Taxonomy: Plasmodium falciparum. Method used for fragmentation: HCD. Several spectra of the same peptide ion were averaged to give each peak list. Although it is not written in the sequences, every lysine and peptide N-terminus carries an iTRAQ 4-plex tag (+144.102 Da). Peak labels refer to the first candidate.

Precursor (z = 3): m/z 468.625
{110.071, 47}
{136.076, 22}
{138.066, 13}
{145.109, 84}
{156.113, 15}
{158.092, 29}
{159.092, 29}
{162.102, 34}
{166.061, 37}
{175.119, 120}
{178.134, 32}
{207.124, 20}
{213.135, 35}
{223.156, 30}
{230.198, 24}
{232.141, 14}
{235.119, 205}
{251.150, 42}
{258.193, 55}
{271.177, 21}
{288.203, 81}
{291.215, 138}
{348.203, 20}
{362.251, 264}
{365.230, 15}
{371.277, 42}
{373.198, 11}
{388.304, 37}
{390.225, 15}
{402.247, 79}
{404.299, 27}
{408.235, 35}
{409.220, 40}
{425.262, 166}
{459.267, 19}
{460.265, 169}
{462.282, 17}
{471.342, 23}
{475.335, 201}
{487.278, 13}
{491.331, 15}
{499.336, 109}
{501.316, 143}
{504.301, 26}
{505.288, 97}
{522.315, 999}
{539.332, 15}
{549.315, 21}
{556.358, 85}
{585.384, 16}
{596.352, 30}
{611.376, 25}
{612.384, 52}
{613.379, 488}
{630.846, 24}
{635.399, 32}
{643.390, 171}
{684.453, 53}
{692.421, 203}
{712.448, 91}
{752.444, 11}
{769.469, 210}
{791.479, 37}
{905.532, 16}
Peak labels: y1 +R (175.12), y2 +I (288.20), y3 +H (425.26), y3^2 (213.14), y4 +P (522.32), y5 +I (635.40), y6 +G (692.42), y9 +GGV (905.53), b1 +I (258.19), b2 +L (371.28), b3 +Q (499.34), b4 +G (556.36), b5 +G (613.38), b6 +V (712.45), b7 +G (769.47), y1-NH3 (158.09), y2-NH3 (271.18), y3-NH3 (408.24), y4-H2O (504.30), y4-NH3 (505.29), b4-NH3 (539.33), b5-NH3 (596.35), b7-NH3 (752.44), a1 (230.20), a3 (471.34), a5 (585.38), a6 (684.45), int(PH-CO) (207.12), int(HI-CO) (223.16), int(PH) (235.12), int(HI) (251.15), int(IPH) (348.20), immonium H (110.07), whole tag (145.11)
Call: ILQGGVGIPHIR
Assignment confidence: 0.99
PTMs: only the fixed ones
Formula: C61[13C]3H110N19[15N]O15
Calculated monoisotopic mass: 1402.8531 Da
Share of listed intensity explained: 67%
Backbone bonds with an ion: 11 of 11
Residues the ladder does not order: none